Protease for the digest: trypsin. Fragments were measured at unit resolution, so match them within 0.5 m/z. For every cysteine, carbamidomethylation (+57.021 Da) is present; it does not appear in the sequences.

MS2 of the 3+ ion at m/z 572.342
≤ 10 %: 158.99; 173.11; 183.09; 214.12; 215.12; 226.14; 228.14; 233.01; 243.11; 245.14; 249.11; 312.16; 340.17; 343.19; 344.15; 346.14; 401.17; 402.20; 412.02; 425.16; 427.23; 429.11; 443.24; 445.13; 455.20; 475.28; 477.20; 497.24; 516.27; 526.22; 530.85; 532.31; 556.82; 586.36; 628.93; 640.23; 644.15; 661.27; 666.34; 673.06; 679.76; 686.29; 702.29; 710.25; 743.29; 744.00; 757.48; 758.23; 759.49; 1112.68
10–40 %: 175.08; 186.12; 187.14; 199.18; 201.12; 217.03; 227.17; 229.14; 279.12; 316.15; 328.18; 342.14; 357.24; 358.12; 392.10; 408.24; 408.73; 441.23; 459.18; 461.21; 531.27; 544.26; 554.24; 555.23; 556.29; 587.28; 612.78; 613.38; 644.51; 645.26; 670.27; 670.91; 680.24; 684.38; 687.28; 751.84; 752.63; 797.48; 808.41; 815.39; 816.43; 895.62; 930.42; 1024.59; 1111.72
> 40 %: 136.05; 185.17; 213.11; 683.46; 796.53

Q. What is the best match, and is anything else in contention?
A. VLYDISEVLPGKLLR, 0.99

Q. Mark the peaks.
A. immonium Y (136.05) | y1 (175.08) | a2 (185.17) | y3(2+) (201.12) | b2 (213.11) | y10(2+) or b10-H2O(2+) (556.29) | y11(2+) (613.38) | y6-NH3 (666.34) | y6 (683.46) | y6 iso1 (684.38) | y13(2+) (751.84) | y7 (796.53) | y7 iso1 (797.48) | y14(2+) (808.41) | y8 (895.62) | y9 (1024.59) | y10 (1111.72) | y10 iso1 (1112.68)